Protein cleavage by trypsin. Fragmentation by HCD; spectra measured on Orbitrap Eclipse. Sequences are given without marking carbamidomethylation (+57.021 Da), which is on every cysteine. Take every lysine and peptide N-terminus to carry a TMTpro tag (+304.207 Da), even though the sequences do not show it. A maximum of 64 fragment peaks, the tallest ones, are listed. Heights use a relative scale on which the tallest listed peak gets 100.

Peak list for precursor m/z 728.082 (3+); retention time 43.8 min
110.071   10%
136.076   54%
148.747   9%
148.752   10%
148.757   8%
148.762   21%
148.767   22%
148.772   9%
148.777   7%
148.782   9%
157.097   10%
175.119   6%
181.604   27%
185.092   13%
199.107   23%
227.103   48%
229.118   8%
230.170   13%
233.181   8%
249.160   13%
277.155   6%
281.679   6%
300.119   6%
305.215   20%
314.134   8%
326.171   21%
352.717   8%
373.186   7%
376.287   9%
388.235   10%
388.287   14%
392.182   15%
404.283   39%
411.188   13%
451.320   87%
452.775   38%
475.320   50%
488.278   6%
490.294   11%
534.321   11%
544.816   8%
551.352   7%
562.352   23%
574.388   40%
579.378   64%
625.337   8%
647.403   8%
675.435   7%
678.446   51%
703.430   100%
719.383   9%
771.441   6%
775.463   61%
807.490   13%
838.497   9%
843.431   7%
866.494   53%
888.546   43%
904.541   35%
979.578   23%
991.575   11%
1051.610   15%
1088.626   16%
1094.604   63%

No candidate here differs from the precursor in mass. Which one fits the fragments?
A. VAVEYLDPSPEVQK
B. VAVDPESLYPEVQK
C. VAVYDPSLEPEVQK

Best fit: A
Matching b and y ions: 16 for A, 9 for B and 9 for C.

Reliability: 0.99
Peak identities:
b4 703.430
y1 451.320
y2 579.378
b7 1094.604
imm. Y 136.076
b5 866.494
y3 678.446
b2 475.320
internal-PE 227.103
b3 574.388
b1 404.283
y5(2+) 452.775
y5 904.541
b6 979.578
internal-PE-CO 199.107
y2-NH3 562.352
internal-LDP 326.171
intact tag 305.215
y7 1088.626
internal-VEY 392.182
internal-PS 185.092
y4 807.490
internal-YL-CO 249.160
internal-PSPE 411.188
y6 991.575
internal-PS-CO 157.097
a5 838.497
a1 376.287
internal-VE 229.118
y7(2+) 544.816
internal-SPE 314.134
a4 675.435
internal-DPS 300.119
y2-NH3(2+) 281.679
internal-YL 277.155